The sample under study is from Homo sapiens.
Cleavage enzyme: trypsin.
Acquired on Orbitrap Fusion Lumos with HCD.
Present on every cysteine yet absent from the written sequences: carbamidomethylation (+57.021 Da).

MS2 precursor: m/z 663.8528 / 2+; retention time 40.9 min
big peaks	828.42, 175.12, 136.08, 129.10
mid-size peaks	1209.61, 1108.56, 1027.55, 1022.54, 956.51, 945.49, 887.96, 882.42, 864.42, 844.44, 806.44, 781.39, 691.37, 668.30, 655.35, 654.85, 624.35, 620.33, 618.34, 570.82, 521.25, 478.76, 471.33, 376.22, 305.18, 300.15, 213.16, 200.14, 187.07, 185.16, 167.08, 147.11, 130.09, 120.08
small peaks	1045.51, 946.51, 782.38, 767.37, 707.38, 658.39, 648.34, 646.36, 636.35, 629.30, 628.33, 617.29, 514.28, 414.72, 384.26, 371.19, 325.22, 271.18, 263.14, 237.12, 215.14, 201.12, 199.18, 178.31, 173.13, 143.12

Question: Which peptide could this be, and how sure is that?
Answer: GELAKHAVSEGTK - 99%

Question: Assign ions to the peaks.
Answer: 129.10 y1-H2O, 130.09 y1-NH3, 147.11 y1, 187.07 b2, 200.14 internal-AK, 300.15 b3, 305.18 y3, 371.19 b4, 414.72 y8²⁺, 478.76 y9²⁺, 514.28 y10²⁺, 521.25 y5, 570.82 y11²⁺, 618.34 b6-H2O, 620.33 y6, 636.35 b6, 654.85 precursor-H2O²⁺, 655.35 precursor-NH3²⁺, 691.37 y7, 707.38 b7, 806.44 b8, 828.42 y8, 956.51 y9, 1022.54 b10, 1027.55 y10

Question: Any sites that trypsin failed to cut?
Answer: Number missed: 1, directly after K5.

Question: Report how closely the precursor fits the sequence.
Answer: The calculated m/z comes out at 663.8542, for an error of -2.2 ppm.